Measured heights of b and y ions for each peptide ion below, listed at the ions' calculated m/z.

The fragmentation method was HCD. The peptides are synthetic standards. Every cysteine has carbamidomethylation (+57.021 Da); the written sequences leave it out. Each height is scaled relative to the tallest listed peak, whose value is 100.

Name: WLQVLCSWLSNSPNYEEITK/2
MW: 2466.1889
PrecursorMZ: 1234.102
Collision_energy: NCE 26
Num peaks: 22
248.160 21 y2
300.171 7 b2
361.245 9 y3
428.229 42 b3
490.287 11 y4
527.298 31 b4
619.330 20 y5
640.382 36 b5
782.393 11 y6
800.412 23 b6
887.444 24 b7
993.489 62 y8
1073.524 24 b8
1080.521 48 y9
1084.520 38 y18++
1186.608 35 b9
1194.564 37 y10
1281.596 100 y11
1394.680 48 y12
1474.715 11 b12
1580.759 11 y13
1667.791 18 y14

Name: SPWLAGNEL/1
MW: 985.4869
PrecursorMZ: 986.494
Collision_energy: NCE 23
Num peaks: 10
371.171 23 b3
484.255 65 b4
503.246 18 y5
555.293 79 b5
612.314 25 b6
616.330 39 y6
726.357 38 b7
802.409 28 y7
855.400 100 b8
899.462 13 y8

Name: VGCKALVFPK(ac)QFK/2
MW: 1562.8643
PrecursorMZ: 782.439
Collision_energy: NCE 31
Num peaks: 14
147.113 8 y1
294.181 11 y2
317.128 32 b3
422.240 8 y3
516.260 28 b5
624.379 11 y10++
629.344 31 b6
689.398 100 y5
728.412 30 b7
836.466 73 y6
875.481 25 b8
935.535 61 y7
1048.619 58 y8
1119.656 63 y9

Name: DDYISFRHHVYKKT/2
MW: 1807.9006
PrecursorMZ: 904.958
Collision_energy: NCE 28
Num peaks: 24
248.160 15 y2
376.255 12 y3
394.124 7 b3
507.209 1 b4
539.319 14 y4
586.268 9 b9++
635.802 13 b10++
638.387 5 y5
651.857 5 y10++
708.399 2 y11++
717.333 16 b11++
775.446 4 y6
781.381 50 b12++
789.931 33 y12++
845.428 100 b13++
847.444 13 y13++
897.410 5 b7
912.505 2 y7
1034.469 8 b8
1171.528 9 b9
1215.675 2 y9
1270.596 17 b10
1302.707 4 y10
1433.660 5 b11